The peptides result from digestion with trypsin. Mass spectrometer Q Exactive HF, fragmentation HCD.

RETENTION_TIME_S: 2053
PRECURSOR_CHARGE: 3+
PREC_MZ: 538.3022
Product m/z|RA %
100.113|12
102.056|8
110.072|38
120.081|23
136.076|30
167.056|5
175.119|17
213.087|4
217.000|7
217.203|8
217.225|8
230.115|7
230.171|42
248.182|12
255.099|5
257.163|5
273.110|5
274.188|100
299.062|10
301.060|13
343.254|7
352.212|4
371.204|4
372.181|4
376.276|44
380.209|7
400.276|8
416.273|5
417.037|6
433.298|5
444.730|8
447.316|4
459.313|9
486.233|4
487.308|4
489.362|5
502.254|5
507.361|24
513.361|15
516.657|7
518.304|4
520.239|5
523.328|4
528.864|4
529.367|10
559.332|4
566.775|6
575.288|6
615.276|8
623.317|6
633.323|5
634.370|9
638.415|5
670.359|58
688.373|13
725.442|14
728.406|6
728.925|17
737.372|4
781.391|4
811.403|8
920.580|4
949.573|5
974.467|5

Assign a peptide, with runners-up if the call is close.
  (+229.16)-LGLPDEDRVDVR - 0.99

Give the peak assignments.
102.056,imm E
175.119,y1
230.171,whole tag
257.163,y2-NH3
274.188,y2
343.254,b1
371.204,y3-H2O
380.209,y6++
400.276,b2
444.730,y7++
486.233,internal DRVD
513.361,b3
670.359,b10++
725.442,b5

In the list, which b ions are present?
b1, b2, b3, b5 and b10.

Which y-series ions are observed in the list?
y1, y2, y6 and y7.

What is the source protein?
Chloride channel CLIC-like protein 1 (Clcc1, Q9WU61), residues 111 to 122.

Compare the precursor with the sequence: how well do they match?
That is an error of +4.0 ppm, since the calculated m/z is 538.3001.